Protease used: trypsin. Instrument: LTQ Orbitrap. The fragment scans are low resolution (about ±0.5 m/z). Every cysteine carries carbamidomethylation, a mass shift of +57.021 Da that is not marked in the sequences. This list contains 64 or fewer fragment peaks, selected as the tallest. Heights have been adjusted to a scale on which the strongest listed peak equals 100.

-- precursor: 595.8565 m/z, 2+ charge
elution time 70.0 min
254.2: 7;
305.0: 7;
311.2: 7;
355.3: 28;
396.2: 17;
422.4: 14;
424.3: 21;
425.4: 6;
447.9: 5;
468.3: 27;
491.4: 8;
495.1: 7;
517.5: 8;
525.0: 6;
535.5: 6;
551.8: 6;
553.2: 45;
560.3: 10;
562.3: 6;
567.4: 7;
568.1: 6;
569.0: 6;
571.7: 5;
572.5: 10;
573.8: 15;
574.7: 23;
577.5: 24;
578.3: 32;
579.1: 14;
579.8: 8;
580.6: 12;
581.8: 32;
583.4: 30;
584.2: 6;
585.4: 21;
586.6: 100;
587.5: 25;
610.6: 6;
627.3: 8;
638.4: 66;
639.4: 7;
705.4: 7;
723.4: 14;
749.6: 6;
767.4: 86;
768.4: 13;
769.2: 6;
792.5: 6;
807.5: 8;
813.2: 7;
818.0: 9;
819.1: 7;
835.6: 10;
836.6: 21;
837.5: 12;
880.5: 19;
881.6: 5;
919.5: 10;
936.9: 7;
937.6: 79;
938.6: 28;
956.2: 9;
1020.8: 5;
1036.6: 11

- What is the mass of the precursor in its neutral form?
  Neutral mass = 2 × (m/z − 1.00728) = 1189.698 Da.

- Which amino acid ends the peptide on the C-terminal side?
  Residue: lysine (K).

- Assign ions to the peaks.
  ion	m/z
b(4)	311.2
y(3)	355.3
a(5)	396.2
b(5)	424.3
b(5)+i	425.4
y(4)	468.3
b(6)	553.2
y(11)(2+)	567.4
precursor-H2O(2+)	586.6
y(6)	638.4
y(6)+i	639.4
b(8)-H2O	705.4
b(8)	723.4
y(7)-H2O	749.6
y(7)	767.4
y(7)+i	768.4
b(9)	836.6
b(9)+i	837.5
y(8)	880.5
y(8)+i	881.6
b(10)-H2O or y(9)-H2O	919.5
y(9)	937.6
y(9)+i	938.6
y(10)	1036.6

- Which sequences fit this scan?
  GPVGLEGLLTTK(+6) 0.99

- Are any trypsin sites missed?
  No, none.

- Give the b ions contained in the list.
  b4, b5, b6, b8 and b9.

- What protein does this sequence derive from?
  Delta-1-pyrroline-5-carboxylate synthase (Aldh18a1, Q9Z110), residues 750 to 761.

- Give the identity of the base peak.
  The signal at m/z 586.6 corresponds to precursor-H2O(2+), namely the whole peptide after loss of water.